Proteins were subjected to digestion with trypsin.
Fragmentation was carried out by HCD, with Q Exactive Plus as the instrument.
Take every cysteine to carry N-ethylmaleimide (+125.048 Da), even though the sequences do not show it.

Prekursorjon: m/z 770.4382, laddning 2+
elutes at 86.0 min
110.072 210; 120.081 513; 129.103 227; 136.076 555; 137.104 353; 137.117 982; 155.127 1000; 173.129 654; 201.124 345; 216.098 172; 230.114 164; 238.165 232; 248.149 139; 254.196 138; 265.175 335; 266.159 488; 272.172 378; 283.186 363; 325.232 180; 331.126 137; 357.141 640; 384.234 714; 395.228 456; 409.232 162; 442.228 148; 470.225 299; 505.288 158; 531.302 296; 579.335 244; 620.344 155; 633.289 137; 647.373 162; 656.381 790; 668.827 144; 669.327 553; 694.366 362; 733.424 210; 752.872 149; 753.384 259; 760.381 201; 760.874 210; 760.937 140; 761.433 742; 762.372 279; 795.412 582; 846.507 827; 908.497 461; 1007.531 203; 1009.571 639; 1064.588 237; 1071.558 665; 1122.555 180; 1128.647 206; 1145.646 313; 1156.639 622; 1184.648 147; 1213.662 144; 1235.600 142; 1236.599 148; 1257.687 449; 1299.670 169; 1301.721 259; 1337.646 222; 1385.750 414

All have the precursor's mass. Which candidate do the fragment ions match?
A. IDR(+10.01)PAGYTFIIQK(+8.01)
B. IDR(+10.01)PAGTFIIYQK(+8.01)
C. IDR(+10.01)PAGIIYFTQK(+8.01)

Answer: C

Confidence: 99%
Marked peaks:
120.081  immonium F
136.076  immonium Y
137.117  y_1-H2O
155.127  y_1
201.124  a_2
230.114  internal-TQ
265.175  y_2-H2O
266.159  y_2-NH3
283.186  y_2
384.234  y_3
395.228  b_3
505.288  b_9^2+
531.302  y_4
620.344  b_6
647.373  y_11-H2O^2+
656.381  y_11^2+
694.366  y_5
733.424  b_7
761.433  prec-H2O^2+
846.507  b_8
1009.571  b_9
1128.647  a_10
1145.646  y_10
1156.639  b_10
1257.687  b_11
1385.750  b_12